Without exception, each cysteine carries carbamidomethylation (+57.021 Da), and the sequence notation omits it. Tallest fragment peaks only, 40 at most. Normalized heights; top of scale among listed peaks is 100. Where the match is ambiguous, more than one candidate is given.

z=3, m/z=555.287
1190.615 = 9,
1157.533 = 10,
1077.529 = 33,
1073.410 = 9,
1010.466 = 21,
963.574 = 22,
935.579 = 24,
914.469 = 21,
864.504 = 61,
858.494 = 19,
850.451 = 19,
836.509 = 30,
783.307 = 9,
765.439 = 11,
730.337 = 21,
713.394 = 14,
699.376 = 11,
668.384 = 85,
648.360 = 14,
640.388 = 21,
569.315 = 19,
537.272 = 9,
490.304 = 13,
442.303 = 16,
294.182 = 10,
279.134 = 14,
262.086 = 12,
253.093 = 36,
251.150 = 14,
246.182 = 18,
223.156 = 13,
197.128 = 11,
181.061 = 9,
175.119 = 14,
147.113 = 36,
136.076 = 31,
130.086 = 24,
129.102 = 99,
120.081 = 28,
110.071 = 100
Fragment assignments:
147.113 y1 +K
699.376 y6
914.469 y8 +NT
1077.529 y9 +Y
1190.615 y10 +L
262.086 b2 +NM(ox)
129.102 y1-H2O
130.086 y1-NH3
569.315 b5-H2O
110.071 imm H
136.076 imm Y
Suggested sequence: NM(ox)VILYNTSEAHKK (confidence 90%)
Modifications: oxidation on M2
Calculated mass: 1662.8399 Da
Cleavages seen: 6 of 13
Precursor neutral mass: 1662.839 Da

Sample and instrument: Enzyme: trypsin. For these measurements the instrument was Orbitrap Exploris 480.